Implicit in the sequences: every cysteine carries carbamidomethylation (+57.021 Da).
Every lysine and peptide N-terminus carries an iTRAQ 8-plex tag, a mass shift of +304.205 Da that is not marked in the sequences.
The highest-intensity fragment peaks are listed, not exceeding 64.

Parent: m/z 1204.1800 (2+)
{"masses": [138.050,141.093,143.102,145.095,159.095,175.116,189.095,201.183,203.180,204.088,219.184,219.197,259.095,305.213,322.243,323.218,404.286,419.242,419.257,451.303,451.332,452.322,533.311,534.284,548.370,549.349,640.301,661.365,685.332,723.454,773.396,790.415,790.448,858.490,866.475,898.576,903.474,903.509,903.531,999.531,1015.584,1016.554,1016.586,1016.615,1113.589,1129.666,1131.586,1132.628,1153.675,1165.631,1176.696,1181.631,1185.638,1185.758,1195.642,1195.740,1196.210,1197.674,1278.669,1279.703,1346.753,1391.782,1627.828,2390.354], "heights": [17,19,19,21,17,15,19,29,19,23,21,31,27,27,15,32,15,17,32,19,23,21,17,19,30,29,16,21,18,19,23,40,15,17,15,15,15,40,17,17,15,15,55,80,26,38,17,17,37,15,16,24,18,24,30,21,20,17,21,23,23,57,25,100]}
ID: NNQELLLFDENLATSLIR
Certainty: 99%
Chemical formula: C99[13C]7H175N28[15N]O34
Matched intensity: 23%
Bonds covered: 9 of 17
Order not shown by the fragments: N2-Q3, E10-I17
Assigned peaks: 175.116 = y1, 1016.586 = y9, 1131.586 = y10, 1278.669 = y11, 419.257 = b1, 661.365 = b3, 790.415 = b4, 903.474 = b5, 1016.554 = b6, 1129.666 = b7, 1113.589 = y10-H2O, 999.531 = b6-NH3, 1195.642 = parent-NH3^2, 305.213 = whole tag

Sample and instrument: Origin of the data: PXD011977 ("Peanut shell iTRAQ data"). Sample species: Arachis hypogaea. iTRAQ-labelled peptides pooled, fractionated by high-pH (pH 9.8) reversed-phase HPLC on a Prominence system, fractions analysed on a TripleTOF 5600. Protease: trypsin. Acquired on TripleTOF 5600.